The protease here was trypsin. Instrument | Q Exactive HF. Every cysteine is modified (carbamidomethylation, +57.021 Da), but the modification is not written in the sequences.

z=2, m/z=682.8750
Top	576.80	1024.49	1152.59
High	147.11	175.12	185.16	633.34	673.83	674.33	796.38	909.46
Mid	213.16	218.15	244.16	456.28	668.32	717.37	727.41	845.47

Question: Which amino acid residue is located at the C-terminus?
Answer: That is lysine (K).

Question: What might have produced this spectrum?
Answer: VLKDIQTGEYAK [confident]

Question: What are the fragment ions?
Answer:
147.11	y1
185.16	a2
213.16	b2
218.15	y2
456.28	b4
576.80	y10²⁺
633.34	y11²⁺
668.32	y6
796.38	y7
909.46	y8
1024.49	y9
1152.59	y10

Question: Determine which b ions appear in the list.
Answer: b2 and b4.

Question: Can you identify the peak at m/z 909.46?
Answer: The peak at m/z 909.46 is assigned to y8, which represents the last 8 residues (IQTGEYAK), charge 1+.

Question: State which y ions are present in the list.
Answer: y1, y2, y6, y7, y8, y9, y10 and y11.

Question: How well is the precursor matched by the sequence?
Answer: The calculated value is m/z 682.8746, and the resulting error is +0.5 ppm.